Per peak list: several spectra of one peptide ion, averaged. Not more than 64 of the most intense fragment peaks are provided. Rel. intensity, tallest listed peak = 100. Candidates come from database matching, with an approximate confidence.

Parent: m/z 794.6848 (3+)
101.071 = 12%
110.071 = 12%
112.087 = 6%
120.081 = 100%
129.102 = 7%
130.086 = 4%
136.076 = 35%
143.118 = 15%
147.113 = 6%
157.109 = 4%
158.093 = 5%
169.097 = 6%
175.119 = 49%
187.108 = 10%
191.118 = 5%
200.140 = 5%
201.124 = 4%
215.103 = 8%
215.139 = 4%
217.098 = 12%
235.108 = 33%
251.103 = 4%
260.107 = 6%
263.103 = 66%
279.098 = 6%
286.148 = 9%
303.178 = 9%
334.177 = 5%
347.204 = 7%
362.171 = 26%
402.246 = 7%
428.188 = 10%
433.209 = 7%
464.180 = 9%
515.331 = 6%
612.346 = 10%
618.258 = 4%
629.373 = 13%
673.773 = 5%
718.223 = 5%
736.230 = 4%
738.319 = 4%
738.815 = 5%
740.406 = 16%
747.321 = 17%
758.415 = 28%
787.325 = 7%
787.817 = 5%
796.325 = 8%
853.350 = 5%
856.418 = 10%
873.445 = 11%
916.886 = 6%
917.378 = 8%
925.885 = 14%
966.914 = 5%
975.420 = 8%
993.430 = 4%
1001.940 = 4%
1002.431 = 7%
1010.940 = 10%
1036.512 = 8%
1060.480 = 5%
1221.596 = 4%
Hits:
#1 FDVAVGANDAYGQYDENLVQR with a potassium ion in place of a proton (+37.956 Da); the site is not settled (0.99)
Assignments: 101.071 = Q immonium, 112.087 = R-NH3 immonium, 120.081 = F immonium, 136.076 = Y immonium, 157.109 = y1-H2O, 158.093 = y1-NH3, 175.119 = y1, 187.108 = internal DV-CO, 215.103 = internal DV, 235.108 = a2, 251.103 = internal YD-CO, 263.103 = b2, 279.098 = internal YD, 286.148 = y2-NH3, 303.178 = y2, 334.177 = a3, 362.171 = b3, 402.246 = y3, 433.209 = b4, 464.180 = internal GQYD, 515.331 = y4, 612.346 = y5-NH3, 629.373 = y5, 740.406 = y6-H2O, 758.415 = y6, 796.325 = y13-NH3++, 853.350 = y14-NH3++, 856.418 = y7-NH3, 873.445 = y7, 916.886 = y16-H2O++, 917.378 = y16-NH3++, 925.885 = y16++, 966.914 = y17-NH3++, 975.420 = y17++, 1001.940 = y18-H2O++, 1002.431 = y18-NH3++, 1010.940 = y18++, 1036.512 = y8, 1060.480 = y19++, 1221.596 = y10

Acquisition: The sample was obtained from Escherichia coli. How were the ions fragmented? By HCD.